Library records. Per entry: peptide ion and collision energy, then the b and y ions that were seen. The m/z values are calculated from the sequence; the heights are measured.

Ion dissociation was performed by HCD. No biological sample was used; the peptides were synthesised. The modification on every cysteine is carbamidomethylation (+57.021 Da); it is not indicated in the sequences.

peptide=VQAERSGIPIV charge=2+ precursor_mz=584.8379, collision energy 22
m/z: 118.0863; Int: 200 y1
m/z: 228.1343; Int: 1801 b2
m/z: 299.1714; Int: 200 b3
m/z: 328.2231; Int: 10000 y3
m/z: 421.2299; Int: 600 b8++
m/z: 469.7563; Int: 5498 b9++
m/z: 526.2984; Int: 4500 b10++
m/z: 535.3036; Int: 300 y10++
m/z: 584.3151; Int: 200 b5
m/z: 728.3686; Int: 100 b7
m/z: 841.4526; Int: 8501 b8
m/z: 870.5043; Int: 200 y8
m/z: 941.5414; Int: 1600 y9
m/z: 1051.5895; Int: 300 b10

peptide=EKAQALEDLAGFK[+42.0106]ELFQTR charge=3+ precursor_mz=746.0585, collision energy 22
m/z: 175.1190; Int: 1500 y1
m/z: 276.1666; Int: 4199 y2
m/z: 332.6925; Int: 100 y5++
m/z: 397.2138; Int: 200 y6++
m/z: 404.2252; Int: 4700 y3
m/z: 443.2193; Int: 300 b8++
m/z: 457.2405; Int: 400 b4
m/z: 482.2665; Int: 3101 y7++
m/z: 499.7613; Int: 900 b9++
m/z: 528.2776; Int: 400 b5
m/z: 535.2798; Int: 1200 b10++
m/z: 551.2936; Int: 9399 y4
m/z: 555.8007; Int: 2500 y8++
m/z: 563.7906; Int: 600 b11++
m/z: 584.3115; Int: 3701 y9++
m/z: 619.8300; Int: 2400 y10++
m/z: 637.3248; Int: 1100 b12++
m/z: 641.3617; Int: 800 b6
m/z: 664.3777; Int: 5098 y5
m/z: 676.3721; Int: 500 y11++
m/z: 722.3776; Int: 3501 b13++
m/z: 733.8856; Int: 200 y12++
m/z: 770.4043; Int: 1000 b7
m/z: 786.8989; Int: 5200 b14++
m/z: 793.4203; Int: 10000 y6
m/z: 798.4069; Int: 500 y13++
m/z: 843.4409; Int: 3999 b15++
m/z: 854.9489; Int: 200 y14++
m/z: 885.4312; Int: 1600 b8
m/z: 916.9751; Int: 1300 b16++
m/z: 963.5258; Int: 5298 y7
m/z: 981.0044; Int: 1600 b17++
m/z: 998.5153; Int: 1500 b9
m/z: 1031.5282; Int: 1100 b18++
m/z: 1069.5524; Int: 3201 b10
m/z: 1110.5942; Int: 1000 y8
m/z: 1126.5739; Int: 1899 b11
m/z: 1167.6157; Int: 3999 y9
m/z: 1238.6528; Int: 800 y10
m/z: 1273.6423; Int: 1400 b12
m/z: 1443.7478; Int: 200 b13

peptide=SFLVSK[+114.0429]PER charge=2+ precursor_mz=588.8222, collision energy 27
m/z: 175.1190; Int: 400 y1
m/z: 235.1077; Int: 5098 b2
m/z: 348.1918; Int: 5298 b3
m/z: 365.6957; Int: 700 y5++
m/z: 401.2143; Int: 2800 y3
m/z: 415.2299; Int: 900 y6++
m/z: 447.2602; Int: 1100 b4
m/z: 471.7720; Int: 2700 y7++
m/z: 534.2922; Int: 200 b5
m/z: 545.3062; Int: 400 y8++
m/z: 643.3522; Int: 1600 y4
m/z: 730.3842; Int: 10000 y5
m/z: 776.4301; Int: 500 b6
m/z: 829.4526; Int: 6602 y6
m/z: 942.5367; Int: 3501 y7
m/z: 1002.5255; Int: 100 b8

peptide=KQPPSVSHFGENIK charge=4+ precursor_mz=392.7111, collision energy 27
m/z: 147.1128; Int: 4746 y1
m/z: 257.1608; Int: 2019 b2
m/z: 260.1969; Int: 1212 y2
m/z: 282.1486; Int: 707 y7+++
m/z: 354.2136; Int: 8383 b3
m/z: 374.2398; Int: 1010 y3
m/z: 405.5436; Int: 606 y11+++
m/z: 422.7192; Int: 5049 y7++
m/z: 437.8946; Int: 1212 y12+++
m/z: 451.2664; Int: 404 b4
m/z: 466.2352; Int: 10000 y8++
m/z: 503.2824; Int: 808 y4
m/z: 515.7695; Int: 4140 y9++
m/z: 533.2775; Int: 707 b10++
m/z: 538.2984; Int: 1111 b5
m/z: 559.2855; Int: 8585 y10++
m/z: 560.3038; Int: 7673 y5
m/z: 607.8118; Int: 2322 y11++
m/z: 707.3723; Int: 7574 y6
m/z: 844.4312; Int: 1313 y7
m/z: 931.4632; Int: 1918 y8

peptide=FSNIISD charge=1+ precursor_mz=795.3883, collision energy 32
m/z: 221.0768; Int: 400 y2
m/z: 235.1077; Int: 1100 b2
m/z: 334.1609; Int: 300 y3
m/z: 349.1506; Int: 10000 b3
m/z: 462.2347; Int: 4900 b4
m/z: 575.3188; Int: 700 b5
m/z: 662.3508; Int: 300 b6

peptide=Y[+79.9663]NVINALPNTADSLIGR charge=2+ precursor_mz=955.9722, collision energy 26
m/z: 232.1404; Int: 600 y2
m/z: 345.2245; Int: 200 y3
m/z: 358.0799; Int: 1200 b2
m/z: 457.1483; Int: 3000 b3
m/z: 522.2776; Int: 100 y10++
m/z: 545.3406; Int: 400 y5
m/z: 570.2324; Int: 800 b4
m/z: 660.3675; Int: 200 y6
m/z: 684.2753; Int: 300 b5
m/z: 727.9017; Int: 100 y14++
m/z: 731.4046; Int: 200 y7
m/z: 755.3124; Int: 2300 b6
m/z: 832.4523; Int: 200 y8
m/z: 868.3964; Int: 1600 b7
m/z: 946.4952; Int: 200 y9
m/z: 1043.5480; Int: 10000 y10
m/z: 1156.6321; Int: 1899 y11
m/z: 1227.6692; Int: 1000 y12
m/z: 1341.7122; Int: 2300 y13
m/z: 1454.7961; Int: 700 y14

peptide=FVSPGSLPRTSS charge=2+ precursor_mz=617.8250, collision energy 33
m/z: 106.0499; Int: 600 y1
m/z: 193.0819; Int: 400 y2
m/z: 247.1441; Int: 6299 b2
m/z: 334.1761; Int: 2100 b3
m/z: 431.2289; Int: 200 b4
m/z: 451.2405; Int: 10000 y9++
m/z: 494.7565; Int: 3101 y10++
m/z: 547.2834; Int: 7900 y5
m/z: 660.3675; Int: 1801 y6
m/z: 747.3995; Int: 2600 y7
m/z: 804.4210; Int: 7002 y8
m/z: 901.4738; Int: 9702 y9
m/z: 988.5058; Int: 8501 y10
m/z: 1087.5742; Int: 400 y11

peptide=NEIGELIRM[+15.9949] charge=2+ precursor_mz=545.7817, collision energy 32
m/z: 166.0532; Int: 1899 y1
m/z: 244.0928; Int: 7798 b2
m/z: 322.1544; Int: 1300 y2
m/z: 357.1768; Int: 1801 b3
m/z: 435.2384; Int: 1000 y3
m/z: 548.3225; Int: 1801 y4
m/z: 677.3651; Int: 1000 y5
m/z: 734.3865; Int: 10000 y6
m/z: 847.4706; Int: 5400 y7
m/z: 925.5101; Int: 300 b8

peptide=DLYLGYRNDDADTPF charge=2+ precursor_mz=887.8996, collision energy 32
m/z: 166.0863; Int: 200 y1
m/z: 229.1183; Int: 800 b2
m/z: 263.1390; Int: 10000 y2
m/z: 364.1867; Int: 600 y3
m/z: 392.1816; Int: 800 b3
m/z: 881.4516; Int: 200 b7
m/z: 1110.5215; Int: 600 b9
m/z: 1225.5483; Int: 1000 b10
m/z: 1270.5334; Int: 500 y11
m/z: 1296.5854; Int: 500 b11
m/z: 1383.6176; Int: 200 y12
m/z: 1411.6124; Int: 3101 b12
m/z: 1512.6602; Int: 1300 b13